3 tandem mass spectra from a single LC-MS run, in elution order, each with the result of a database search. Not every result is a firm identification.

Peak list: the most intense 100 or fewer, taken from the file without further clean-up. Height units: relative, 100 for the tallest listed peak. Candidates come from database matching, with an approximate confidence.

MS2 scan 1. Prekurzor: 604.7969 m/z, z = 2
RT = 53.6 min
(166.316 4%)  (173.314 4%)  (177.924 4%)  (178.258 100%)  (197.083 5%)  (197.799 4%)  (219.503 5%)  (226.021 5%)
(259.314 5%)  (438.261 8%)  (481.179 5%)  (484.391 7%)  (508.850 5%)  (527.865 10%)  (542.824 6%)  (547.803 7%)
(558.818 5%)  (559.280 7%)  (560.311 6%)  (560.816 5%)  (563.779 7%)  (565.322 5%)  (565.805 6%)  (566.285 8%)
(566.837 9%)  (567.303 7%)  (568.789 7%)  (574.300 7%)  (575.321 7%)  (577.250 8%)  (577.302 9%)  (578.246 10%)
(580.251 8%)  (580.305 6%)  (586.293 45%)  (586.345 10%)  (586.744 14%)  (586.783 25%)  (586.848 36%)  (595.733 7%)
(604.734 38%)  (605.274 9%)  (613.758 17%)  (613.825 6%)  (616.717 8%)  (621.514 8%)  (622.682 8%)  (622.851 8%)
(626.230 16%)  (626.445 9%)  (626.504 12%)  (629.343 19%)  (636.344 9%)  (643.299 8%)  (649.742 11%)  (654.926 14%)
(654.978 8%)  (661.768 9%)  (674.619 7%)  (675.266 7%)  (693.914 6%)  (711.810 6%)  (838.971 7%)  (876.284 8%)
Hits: unassigned
Measured neutral mass: 1207.579 Da

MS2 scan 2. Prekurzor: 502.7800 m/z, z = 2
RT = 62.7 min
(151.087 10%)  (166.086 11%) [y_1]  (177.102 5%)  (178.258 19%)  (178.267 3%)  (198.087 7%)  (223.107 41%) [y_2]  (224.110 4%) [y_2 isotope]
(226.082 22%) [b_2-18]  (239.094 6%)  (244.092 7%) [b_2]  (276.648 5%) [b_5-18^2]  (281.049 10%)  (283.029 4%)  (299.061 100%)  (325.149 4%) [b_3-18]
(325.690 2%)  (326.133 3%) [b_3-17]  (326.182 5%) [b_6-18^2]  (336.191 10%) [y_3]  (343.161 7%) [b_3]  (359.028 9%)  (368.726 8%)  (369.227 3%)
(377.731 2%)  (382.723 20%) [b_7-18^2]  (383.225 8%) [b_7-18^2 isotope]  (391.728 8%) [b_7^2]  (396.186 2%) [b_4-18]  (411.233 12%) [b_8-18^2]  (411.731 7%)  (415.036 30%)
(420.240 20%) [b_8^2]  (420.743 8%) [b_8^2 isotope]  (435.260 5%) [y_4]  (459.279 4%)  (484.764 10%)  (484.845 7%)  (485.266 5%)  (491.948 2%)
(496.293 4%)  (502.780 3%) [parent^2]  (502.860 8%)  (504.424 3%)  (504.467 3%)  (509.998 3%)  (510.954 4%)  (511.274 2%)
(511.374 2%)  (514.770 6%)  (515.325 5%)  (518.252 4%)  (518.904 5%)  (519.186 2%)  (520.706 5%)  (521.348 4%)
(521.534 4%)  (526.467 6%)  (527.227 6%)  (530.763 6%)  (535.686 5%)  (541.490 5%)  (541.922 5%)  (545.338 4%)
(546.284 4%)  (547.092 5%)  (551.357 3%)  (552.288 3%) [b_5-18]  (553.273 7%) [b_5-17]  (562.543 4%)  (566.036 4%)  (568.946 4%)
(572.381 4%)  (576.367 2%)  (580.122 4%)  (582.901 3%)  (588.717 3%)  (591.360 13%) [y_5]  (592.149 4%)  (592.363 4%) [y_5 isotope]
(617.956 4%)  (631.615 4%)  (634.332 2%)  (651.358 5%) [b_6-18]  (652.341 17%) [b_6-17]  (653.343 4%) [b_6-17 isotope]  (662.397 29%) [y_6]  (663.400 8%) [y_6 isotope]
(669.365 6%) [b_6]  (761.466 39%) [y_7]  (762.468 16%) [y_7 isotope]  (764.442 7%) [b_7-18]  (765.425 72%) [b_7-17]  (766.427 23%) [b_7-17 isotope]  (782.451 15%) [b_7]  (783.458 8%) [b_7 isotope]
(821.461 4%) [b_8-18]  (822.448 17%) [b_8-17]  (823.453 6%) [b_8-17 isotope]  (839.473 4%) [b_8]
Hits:
#1 QDVARVLGF, 98%
Cleavages seen: 7 of 8
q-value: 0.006
Measured neutral mass: 1003.545 Da

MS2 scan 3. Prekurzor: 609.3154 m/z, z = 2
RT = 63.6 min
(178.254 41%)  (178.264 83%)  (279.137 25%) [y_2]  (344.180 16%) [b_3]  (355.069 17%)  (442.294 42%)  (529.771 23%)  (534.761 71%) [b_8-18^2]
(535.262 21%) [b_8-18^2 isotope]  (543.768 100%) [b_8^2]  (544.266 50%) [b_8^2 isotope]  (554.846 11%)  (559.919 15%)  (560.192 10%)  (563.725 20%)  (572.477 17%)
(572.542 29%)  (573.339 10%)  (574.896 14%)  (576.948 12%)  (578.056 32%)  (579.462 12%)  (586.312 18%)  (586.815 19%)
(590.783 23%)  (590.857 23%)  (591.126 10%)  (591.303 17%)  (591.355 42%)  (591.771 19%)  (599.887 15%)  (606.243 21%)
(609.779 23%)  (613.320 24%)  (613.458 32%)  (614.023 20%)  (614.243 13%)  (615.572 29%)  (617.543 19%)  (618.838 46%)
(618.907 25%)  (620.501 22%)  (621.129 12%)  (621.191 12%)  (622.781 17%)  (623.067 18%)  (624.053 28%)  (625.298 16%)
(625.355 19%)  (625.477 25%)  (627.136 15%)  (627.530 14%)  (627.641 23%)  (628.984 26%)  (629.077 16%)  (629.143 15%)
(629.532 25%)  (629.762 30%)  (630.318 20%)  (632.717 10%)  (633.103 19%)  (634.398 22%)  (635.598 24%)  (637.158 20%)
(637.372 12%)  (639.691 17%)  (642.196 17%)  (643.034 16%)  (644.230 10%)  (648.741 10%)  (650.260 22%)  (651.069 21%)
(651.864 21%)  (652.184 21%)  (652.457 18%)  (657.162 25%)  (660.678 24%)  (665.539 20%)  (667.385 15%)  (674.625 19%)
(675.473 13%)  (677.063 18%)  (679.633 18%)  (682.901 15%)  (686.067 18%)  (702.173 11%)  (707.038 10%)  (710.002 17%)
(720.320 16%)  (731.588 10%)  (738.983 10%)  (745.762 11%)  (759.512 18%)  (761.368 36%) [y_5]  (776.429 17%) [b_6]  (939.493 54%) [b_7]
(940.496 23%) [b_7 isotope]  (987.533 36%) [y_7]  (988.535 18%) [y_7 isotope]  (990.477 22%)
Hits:
#1 TELLRYYM[+15.9949]L, 85%
Cleavages seen: 6 of 8
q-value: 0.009
Measured neutral mass: 1216.616 Da

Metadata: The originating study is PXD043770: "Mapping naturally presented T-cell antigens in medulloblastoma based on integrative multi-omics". Sample origin: Homo sapiens. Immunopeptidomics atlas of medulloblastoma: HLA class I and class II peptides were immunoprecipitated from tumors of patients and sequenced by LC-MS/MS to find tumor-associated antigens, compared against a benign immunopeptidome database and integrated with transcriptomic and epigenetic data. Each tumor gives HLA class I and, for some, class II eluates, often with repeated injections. Experimental condition: material: brain tumor tissue; clinical group: medulloblastoma; extract: HLA class I immunoprecipitation (W6/32). No protease step here; the peptides were measured undigested. For these measurements the instrument was Orbitrap Fusion Lumos and fragmentation was done by CID.